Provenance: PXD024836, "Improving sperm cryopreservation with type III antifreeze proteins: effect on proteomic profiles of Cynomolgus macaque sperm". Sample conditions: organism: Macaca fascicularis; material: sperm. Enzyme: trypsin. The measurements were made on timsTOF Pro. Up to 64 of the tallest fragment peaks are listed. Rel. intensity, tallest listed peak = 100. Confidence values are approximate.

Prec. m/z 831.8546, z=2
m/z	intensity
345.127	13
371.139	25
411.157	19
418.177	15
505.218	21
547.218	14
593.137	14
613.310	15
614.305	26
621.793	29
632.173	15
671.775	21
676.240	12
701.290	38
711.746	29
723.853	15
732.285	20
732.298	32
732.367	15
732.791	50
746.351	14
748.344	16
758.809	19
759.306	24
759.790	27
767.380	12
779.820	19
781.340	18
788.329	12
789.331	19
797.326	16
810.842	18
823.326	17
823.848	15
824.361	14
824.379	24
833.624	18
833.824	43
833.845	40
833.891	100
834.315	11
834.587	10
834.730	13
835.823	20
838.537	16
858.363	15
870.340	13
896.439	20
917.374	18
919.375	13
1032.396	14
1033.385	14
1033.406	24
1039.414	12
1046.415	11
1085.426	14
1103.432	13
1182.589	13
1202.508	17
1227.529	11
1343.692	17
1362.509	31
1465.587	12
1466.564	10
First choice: AKTC[Carbamidomethyl]VADESHAGC[Carbamidomethyl]EK (very high, 99%)
Calculated monoisotopic mass: 1661.7138 Da; Precursor error: -11.5 ppm; Bonds covered: 10 of 14; Measured neutral mass: 1661.695 Da; Peptide ends: one end was not made by the enzyme
Peak labels: 701.290 (y6), 788.329 (y7), 917.374 (y8), 1032.396 (y9), 1103.432 (y10), 1202.508 (y11), 1362.509 (y12), 732.298 (y13^2+), 746.351 (b7), 1227.529 (b12), 758.809 (b14^2+), 418.177 (y3-H2O), 547.218 (y5-NH3), 1085.426 (y10-H2O), 613.310 (b6-H2O), 614.305 (b6-NH3), 858.363 (b8-NH3), 759.306 (b14^2+ iso1)